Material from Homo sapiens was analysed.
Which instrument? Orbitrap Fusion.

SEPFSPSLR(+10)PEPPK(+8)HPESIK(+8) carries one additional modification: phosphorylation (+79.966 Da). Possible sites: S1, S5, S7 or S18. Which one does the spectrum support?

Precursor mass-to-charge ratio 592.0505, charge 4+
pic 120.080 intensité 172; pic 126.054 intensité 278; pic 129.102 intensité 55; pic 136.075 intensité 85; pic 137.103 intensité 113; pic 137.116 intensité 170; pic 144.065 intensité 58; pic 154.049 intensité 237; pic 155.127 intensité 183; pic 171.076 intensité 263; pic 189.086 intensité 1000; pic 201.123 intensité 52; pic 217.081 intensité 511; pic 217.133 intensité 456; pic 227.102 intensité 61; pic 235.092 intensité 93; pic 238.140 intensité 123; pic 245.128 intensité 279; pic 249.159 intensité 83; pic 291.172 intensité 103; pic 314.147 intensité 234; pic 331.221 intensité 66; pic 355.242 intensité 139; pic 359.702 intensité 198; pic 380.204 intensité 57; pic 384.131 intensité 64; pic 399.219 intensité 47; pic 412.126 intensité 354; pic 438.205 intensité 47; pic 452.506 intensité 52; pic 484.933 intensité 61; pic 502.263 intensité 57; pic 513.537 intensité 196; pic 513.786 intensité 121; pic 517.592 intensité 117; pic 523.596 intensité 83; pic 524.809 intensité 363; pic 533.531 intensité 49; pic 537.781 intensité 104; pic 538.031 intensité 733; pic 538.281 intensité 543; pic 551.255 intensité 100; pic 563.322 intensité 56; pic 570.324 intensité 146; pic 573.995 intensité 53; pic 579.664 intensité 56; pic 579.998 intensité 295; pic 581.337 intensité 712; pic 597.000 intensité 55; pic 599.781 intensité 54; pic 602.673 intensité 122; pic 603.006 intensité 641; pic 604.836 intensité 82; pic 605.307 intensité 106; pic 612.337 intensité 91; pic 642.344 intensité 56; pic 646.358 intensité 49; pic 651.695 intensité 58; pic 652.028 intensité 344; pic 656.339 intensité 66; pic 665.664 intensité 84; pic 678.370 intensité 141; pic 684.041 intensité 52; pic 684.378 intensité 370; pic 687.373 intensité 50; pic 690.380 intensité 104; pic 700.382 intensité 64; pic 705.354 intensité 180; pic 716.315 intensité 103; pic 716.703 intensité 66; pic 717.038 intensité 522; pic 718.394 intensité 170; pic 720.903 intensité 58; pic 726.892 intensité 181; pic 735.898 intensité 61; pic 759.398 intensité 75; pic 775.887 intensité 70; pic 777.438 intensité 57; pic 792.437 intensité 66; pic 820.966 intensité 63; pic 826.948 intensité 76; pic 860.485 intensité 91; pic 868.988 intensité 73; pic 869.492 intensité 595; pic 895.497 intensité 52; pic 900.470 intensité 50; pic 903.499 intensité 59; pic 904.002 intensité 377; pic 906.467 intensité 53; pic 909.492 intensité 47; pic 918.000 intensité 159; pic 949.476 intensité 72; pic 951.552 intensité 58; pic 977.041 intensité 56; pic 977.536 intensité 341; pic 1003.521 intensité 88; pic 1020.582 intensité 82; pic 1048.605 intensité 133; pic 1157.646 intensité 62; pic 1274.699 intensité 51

Fits S5, not S7: y15³⁺ at 579.998, y14²⁺ at 820.966 and y15²⁺ at 869.492. With the modification on S5 there is a fit to b2 at 217.081 and y18³⁺ at 717.038; with it on S1 there is not. There is a fit between y9²⁺ at 524.809, y5 at 581.337 and y15²⁺ at 869.492 and S5, and none between y9²⁺ at 524.809, y5 at 581.337 and y15²⁺ at 869.492 and S18. The modification lies on S5, hence SEPFS(ph)PSLR(+10)PEPPK(+8)HPESIK(+8).

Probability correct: 95%
Fragment ions: immonium F at 120.08, y1-H2O at 137.12, y1 at 155.13, a2 at 189.09, internal-SL at 201.12, b2 at 217.08, internal-PF-CO at 217.13, internal-EP at 227.10, internal-PF at 245.13, y5²⁺ at 291.17, internal-PPK(+8) at 331.22, y3 at 355.24, y6²⁺ at 359.70, internal-PFS(ph) at 412.13, y9²⁺ at 524.81, y18⁴⁺ at 538.03, y18⁴⁺ 13C at 538.28, y5-H2O at 563.32, y15³⁺ at 580.00, y5 at 581.34, internal-PSLR(+10)PE at 690.38, y6-H2O at 700.38, y18³⁺ at 717.04, y6 at 718.39, y12²⁺ at 720.90, y14²⁺ at 820.97, y15-H2O²⁺ at 860.49, y15²⁺ at 869.49, y16-H3PO4²⁺ at 904.00, y8 at 951.55, y17-H3PO4²⁺ at 977.54, y9 at 1048.61, y11 at 1274.70